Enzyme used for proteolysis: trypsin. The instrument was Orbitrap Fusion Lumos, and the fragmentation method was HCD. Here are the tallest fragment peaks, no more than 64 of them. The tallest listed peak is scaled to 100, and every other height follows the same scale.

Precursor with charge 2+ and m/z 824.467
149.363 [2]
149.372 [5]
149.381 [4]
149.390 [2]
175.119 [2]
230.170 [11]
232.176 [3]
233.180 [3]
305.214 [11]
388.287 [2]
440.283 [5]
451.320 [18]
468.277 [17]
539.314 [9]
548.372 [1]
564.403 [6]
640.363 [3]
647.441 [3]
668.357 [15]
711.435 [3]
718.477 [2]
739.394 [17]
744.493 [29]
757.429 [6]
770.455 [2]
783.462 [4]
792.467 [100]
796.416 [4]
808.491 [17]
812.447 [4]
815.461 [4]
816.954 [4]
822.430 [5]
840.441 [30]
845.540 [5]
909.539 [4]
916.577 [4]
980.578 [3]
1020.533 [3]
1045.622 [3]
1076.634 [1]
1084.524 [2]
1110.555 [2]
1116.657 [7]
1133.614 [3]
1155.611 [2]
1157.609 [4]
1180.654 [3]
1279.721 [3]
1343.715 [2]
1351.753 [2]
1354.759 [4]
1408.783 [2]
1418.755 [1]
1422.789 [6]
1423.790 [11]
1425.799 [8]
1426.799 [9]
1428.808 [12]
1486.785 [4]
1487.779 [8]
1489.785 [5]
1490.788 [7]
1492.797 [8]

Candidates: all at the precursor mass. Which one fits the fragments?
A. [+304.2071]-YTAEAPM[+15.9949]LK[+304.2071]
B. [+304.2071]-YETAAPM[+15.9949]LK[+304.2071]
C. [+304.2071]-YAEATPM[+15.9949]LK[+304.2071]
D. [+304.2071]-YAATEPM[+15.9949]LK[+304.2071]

C
Matching b and y ions: 9 for A, 8 for B, 13 for C and 9 for D.

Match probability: 99%
Peak assignments: precursor-CH4SO++ at 792.47; b5 at 840.44; y4-CH4SO at 744.49; y1 at 451.32; y4 at 808.49; b1 at 468.28; b4 at 739.39; b3 at 668.36; tag ion at 305.21; b2 at 539.31; y8-CH4SO at 1116.66; y2 at 564.40; y5-CH4SO at 845.54; a1 at 440.28; b5-H2O at 822.43; precursor-H2O++ at 815.46; a5 at 812.45; y6-CH4SO at 916.58; y5 at 909.54; y7-CH4SO at 1045.62; b8-CH4SO at 1133.61; y3 at 711.44; b7-CH4SO at 1020.53; y8 at 1180.65; y3-CH4SO at 647.44; y6 at 980.58; a3 at 640.36; b7 at 1084.52